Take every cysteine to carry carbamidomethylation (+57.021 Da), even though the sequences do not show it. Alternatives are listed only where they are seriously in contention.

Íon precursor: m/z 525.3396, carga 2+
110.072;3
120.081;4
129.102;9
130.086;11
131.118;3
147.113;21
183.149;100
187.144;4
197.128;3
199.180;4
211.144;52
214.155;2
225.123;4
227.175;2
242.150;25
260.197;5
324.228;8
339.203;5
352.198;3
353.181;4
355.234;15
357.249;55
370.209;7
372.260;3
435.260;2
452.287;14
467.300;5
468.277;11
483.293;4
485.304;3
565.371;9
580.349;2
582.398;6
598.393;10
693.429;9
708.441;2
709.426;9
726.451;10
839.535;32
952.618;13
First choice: PLLQLQPIK (confident)
PTMs: none | Molecular formula: C50H88N12O12 | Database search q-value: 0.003 | Order not fixed by the main ion series: none
Matched peaks:
147.113: y1
260.197: y2
357.249: y3
485.304: y4
598.393: y5
726.451: y6
839.535: y7
952.618: y8
211.144: b2
324.228: b3
452.287: b4
565.371: b5
693.429: b6
129.102: y1-H2O
130.086: y1-NH3
467.300: y4-H2O
468.277: y4-NH3
709.426: y6-NH3
435.260: b4-NH3
183.149: a2
199.180: int(LL-CO)
214.155: int(LQ-CO)
227.175: int(LL)
242.150: int(LQ)
339.203: int(LQP)
355.234: int(LLQ)
370.209: int(QLQ)
483.293: int(LQLQ)

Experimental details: Organisms in this study: Spodoptera frugiperda and Trichoplusia ni. Experimental condition: strain: Sf21; material: cells; extract: tryptic peptides, high pH reversed-phase prefractionated; method: MaxQuant Andromeda peak list, HCD FTMS. Protease for the digest: trypsin. Where isotope peaks gave a fragment's charge, it was converted to its singly charged m/z.